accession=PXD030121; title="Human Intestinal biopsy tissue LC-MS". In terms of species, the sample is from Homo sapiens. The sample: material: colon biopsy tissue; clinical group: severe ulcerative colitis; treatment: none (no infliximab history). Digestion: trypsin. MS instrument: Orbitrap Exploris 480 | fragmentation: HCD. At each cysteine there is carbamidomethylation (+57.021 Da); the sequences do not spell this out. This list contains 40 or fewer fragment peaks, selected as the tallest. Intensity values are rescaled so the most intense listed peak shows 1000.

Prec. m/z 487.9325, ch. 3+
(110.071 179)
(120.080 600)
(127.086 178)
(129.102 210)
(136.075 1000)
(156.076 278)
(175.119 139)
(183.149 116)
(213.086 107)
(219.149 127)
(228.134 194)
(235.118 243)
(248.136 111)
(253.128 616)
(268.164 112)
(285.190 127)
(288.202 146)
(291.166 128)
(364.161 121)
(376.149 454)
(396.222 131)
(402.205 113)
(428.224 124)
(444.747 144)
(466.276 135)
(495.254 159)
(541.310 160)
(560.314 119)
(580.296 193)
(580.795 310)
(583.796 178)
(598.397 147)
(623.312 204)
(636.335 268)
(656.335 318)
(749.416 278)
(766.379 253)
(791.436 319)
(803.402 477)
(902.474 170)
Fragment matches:
y_3	291.17
y_4	428.22
y_5	541.31
y_6	656.34
y_7	803.40
y_7++	402.21
y_8	902.47
b_2	285.19
b_4	560.31
y_1-H2O	129.10
y_10-H2O++	580.30
b_2-NH3	268.16
b_3-NH3	396.22
immonium H	110.07
immonium F	120.08
Candidate: LK[Carbamyl]QFVFDLHSGK (very likely, 85%)
Mods: carbamylation on K2 | Calculated monoisotopic mass: 1460.7776 Da | Mass error: -1.3 ppm | Explained intensity: 34% | Bonds covered: 7 of 11 | Neutral mass: 1460.776 Da | Order not shown by the fragments: L1-K2, Q3-F4, S10-K12